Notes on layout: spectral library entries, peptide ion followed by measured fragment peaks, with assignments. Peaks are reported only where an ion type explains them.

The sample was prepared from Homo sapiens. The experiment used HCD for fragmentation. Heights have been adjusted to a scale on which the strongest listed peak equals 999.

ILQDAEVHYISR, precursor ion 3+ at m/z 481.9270
110.072	184	immonium H
136.076	51	immonium Y
159.077	50	internal-DA-CO
173.129	38	internal-IS-CO
175.119	115	y(1)+
187.072	65	internal-DA
199.181	765	a(2)+
201.088	84	internal-AE
201.124	48	internal-IS
227.176	201	b(2)+
237.135	52	internal-VH
242.150	102	internal-LQ
244.093	106	internal-QD
245.124	48	y(2)-NH3+
262.152	152	y(2)+
298.104	58	internal-DAE-H2O
315.130	90	internal-QDA
316.114	117	internal-DAE
338.183	274	y(5)++
357.178	60	internal-LQD
375.236	207	y(3)+
387.718	149	y(6)++
443.232	63	y(7)-H2O++
452.240	40	y(7)++
487.758	185	y(8)++
538.300	530	y(4)+
545.272	273	y(9)++
600.296	593	y(10)-H2O++
600.791	999	y(10)-NH3++
609.300	171	y(10)++
665.840	173	y(11)++
675.359	694	y(5)+
774.428	356	y(6)+
903.471	215	y(7)+
974.508	235	y(8)+
1089.538	287	y(9)+
Estimated confidence: 99%

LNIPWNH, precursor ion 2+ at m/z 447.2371
110.072	65	immonium H
156.078	186	y(1)+
159.093	20	immonium W
200.141	161	a(2)+
211.109	217	b(2)-NH3+
228.136	999	b(2)+
252.111	110	y(2)-H2O+
253.094	113	y(2)-NH3+
256.146	54	internal-PW-CO
270.121	391	y(2)+
277.131	54	y(4)++
284.141	154	internal-PW
301.131	21	internal-WN
324.194	18	b(3)-NH3+
341.221	24	b(3)+
398.185	238	internal-PWN
438.191	17	y(3)-H2O+
439.176	68	y(3)-NH3+
456.201	111	y(3)+
511.268	25	internal-NIPW
535.247	60	y(4)-H2O+
536.232	87	y(4)-NH3+
553.256	620	y(4)+
649.320	22	y(5)-NH3+
666.339	89	y(5)+
763.363	26	y(6)-NH3+
Estimated confidence: 99%

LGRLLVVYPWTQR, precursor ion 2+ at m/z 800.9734
136.076	167	immonium Y
159.092	26	immonium W
171.149	96	internal-VV-CO
175.119	74	y(1)+
185.165	40	internal-LV-CO
199.144	83	internal-VV
199.181	450	internal-LL-CO
213.160	63	internal-LV
227.176	718	internal-LL
263.140	39	internal-VY
284.138	26	internal-PW
312.228	45	internal-LVV
326.244	383	internal-LLV
362.208	45	internal-VVY
404.226	42	y(3)+
425.313	61	internal-LLVV
425.714	70	y(6)++
475.290	30	internal-LVVY
590.307	56	y(4)+
670.331	66	y(5)-NH3+
687.358	999	y(5)+
832.408	28	y(6)-H2O+
833.404	43	y(6)-NH3+
850.423	719	y(6)+
949.492	642	y(7)+
1048.560	460	y(8)+
Estimated confidence: 99%

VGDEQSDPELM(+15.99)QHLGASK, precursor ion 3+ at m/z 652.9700
129.103	112	a(2)+
147.113	58	y(1)+
157.098	131	b(2)+
173.056	75	internal-GD
199.109	50	internal-PE-CO
217.083	74	internal-DE-CO
227.103	135	internal-PE
234.146	121	y(2)+
240.098	97	internal-EQ-H2O
245.077	162	internal-DE
258.109	80	internal-EQ
272.125	264	b(3)+
302.099	132	internal-GDE
305.183	46	y(3)+
313.116	54	internal-QSD-H2O
331.126	47	internal-QSD
340.188	54	internal-PEL
362.204	178	y(4)+
373.174	70	a(4)+
383.157	52	b(4)-H2O+
401.168	125	b(4)+
430.158	79	internal-GDEQ
475.289	114	y(5)+
500.767	108	y(9)++
529.227	51	b(5)+
581.816	180	y(11)-CH4SO++
604.808	49	y(11)-H2O++
605.309	52	y(11)-NH3++
612.349	175	y(6)+
613.816	999	y(11)++
671.332	112	y(12)++
682.848	65	y(13)-CH4SO++
714.849	206	y(13)++
731.282	84	b(7)+
740.409	80	y(7)+
769.867	57	y(14)-H2O++
770.366	198	y(14)-NH3++
778.876	58	y(14)++
823.450	102	y(8)-CH4SO+
887.446	165	y(8)+
897.422	46	y(17)-CH4SO++
929.423	107	y(17)++
936.534	53	y(9)-CH4SO+
1000.531	92	y(9)+
1226.625	245	y(11)+
Estimated confidence: 99%

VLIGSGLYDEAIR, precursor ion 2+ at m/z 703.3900
175.120	66	y(1)+
185.165	520	a(2)+
199.181	59	internal-LI-CO
213.160	551	b(2)+
227.176	76	internal-LI
383.261	45	b(4)+
488.282	169	y(4)+
597.304	45	y(11)++
603.313	85	y(5)+
766.373	304	y(6)+
879.465	64	y(7)+
936.482	290	y(8)+
1023.514	235	y(9)+
1080.538	999	y(10)+
1193.624	509	y(11)+
Estimated confidence: 99%